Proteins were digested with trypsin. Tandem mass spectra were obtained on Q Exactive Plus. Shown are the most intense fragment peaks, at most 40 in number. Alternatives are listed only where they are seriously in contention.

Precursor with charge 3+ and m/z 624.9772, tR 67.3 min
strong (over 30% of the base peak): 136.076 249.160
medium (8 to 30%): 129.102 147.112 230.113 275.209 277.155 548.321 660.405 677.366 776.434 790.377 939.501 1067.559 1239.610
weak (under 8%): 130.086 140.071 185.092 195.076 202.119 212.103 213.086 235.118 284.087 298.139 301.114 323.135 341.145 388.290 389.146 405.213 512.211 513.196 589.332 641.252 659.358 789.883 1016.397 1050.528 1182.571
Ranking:
1) YIQTQGDQYVEC[Carbamidomethyl]IKK: very strong, 99%
Modifications: carbamidomethylation on C12
Formula: C82H129N21O27S
Theoretical neutral mass: 1871.9087 Da
Precursor error: +0.5 ppm
Cleavages seen: 12 of 14
Protein: Rhoptry-associated protein 1 (PBANKA_1032100, A0A509ALK9)
Residues: 197-211
Taxon: Plasmodium berghei
Order not shown by the fragments: Y1-I2, T4-Q5
Explained peaks: 147.112 y1; 275.209 y2; 388.290 y3; 548.321 y4; 677.366 y5; 776.434 y6; 939.501 y7; 1067.559 y8; 1182.571 y9; 1239.610 y10; 277.155 b2; 405.213 b3; 129.102 y1-H2O; 130.086 y1-NH3; 659.358 y5-H2O; 1050.528 y8-NH3; 789.883 y13-H2O++; 790.377 y13-NH3++; 249.160 a2; 202.119 internal QT-CO; 212.103 internal QT-H2O; 230.113 internal QT; 301.114 internal QGD; 389.146 internal VEC[Carbamidomethyl]; 136.076 imm(Y)